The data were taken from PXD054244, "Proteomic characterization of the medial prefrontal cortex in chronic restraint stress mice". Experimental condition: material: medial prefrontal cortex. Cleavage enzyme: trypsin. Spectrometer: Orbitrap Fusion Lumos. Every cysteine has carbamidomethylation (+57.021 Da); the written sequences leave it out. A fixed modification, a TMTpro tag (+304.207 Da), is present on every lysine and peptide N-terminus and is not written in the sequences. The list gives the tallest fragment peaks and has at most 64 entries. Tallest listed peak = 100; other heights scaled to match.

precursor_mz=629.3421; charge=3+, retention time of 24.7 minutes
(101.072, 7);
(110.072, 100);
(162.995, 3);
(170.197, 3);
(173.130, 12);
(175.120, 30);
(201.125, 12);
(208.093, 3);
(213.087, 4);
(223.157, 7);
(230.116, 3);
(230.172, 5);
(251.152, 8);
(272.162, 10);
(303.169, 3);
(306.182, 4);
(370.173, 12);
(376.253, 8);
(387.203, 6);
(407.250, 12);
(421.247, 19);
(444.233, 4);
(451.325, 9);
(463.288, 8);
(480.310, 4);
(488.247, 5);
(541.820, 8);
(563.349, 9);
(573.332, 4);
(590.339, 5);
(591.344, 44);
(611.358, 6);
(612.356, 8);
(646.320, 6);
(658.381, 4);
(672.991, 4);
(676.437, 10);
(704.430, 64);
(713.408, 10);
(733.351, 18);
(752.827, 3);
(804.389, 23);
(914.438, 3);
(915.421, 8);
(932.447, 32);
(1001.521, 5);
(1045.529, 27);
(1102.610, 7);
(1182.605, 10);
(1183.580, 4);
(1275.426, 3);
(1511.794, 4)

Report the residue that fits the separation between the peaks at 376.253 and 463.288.
A residue mass of 87.032, that of serine (S), matches the observed gap of 87.035.

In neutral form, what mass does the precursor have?
1885.004 Da, found by subtracting 1.00728 from the m/z and multiplying the difference by 3.

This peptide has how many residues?
The peptide is 15 residues long.

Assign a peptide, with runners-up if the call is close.
1. ASQLHLQASASTPDR (prob. 99%)

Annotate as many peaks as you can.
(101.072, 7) Imm-Q;
(110.072, 100) Imm-H;
(162.995, 3) ?;
(170.197, 3) ?;
(173.130, 12) ?;
(175.120, 30) y_1+;
(201.125, 12) ?;
(208.093, 3) ?;
(213.087, 4) internal PD;
(223.157, 7) internal LH-CO;
(230.116, 3) internal ASA;
(230.172, 5) ?;
(251.152, 8) internal LH;
(272.162, 10) ?;
(303.169, 3) ?;
(306.182, 4) ?;
(370.173, 12) y_3-NH3+;
(376.253, 8) b_1+;
(387.203, 6) y_3+;
(407.250, 12) ?;
(421.247, 19) b_5++;
(444.233, 4) ?;
(451.325, 9) ?;
(463.288, 8) b_2+;
(480.310, 4) ?;
(488.247, 5) y_4+;
(541.820, 8) b_7++;
(563.349, 9) a_3+;
(573.332, 4) b_3-H2O+;
(590.339, 5) ?;
(591.344, 44) b_3+;
(611.358, 6) ?;
(612.356, 8) ?;
(646.320, 6) y_6+;
(658.381, 4) ?;
(672.991, 4) ?;
(676.437, 10) a_4+;
(704.430, 64) b_4+;
(713.408, 10) ?;
(733.351, 18) y_7+;
(752.827, 3) ?;
(804.389, 23) y_8+;
(914.438, 3) y_9-H2O+;
(915.421, 8) y_9-NH3+;
(932.447, 32) y_9+;
(1001.521, 5) ?;
(1045.529, 27) y_10+;
(1102.610, 7) ?;
(1182.605, 10) y_11+;
(1183.580, 4) ?;
(1275.426, 3) ?;
(1511.794, 4) ?

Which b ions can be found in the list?
b1, b2, b3, b4, b5 and b7.

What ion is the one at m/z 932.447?
It is y_9+ at m/z 932.447: the last 9 residues (QASASTPDR), charge 1+.

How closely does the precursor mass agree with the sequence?
The m/z calculates to 629.3399, so the error is +3.5 ppm.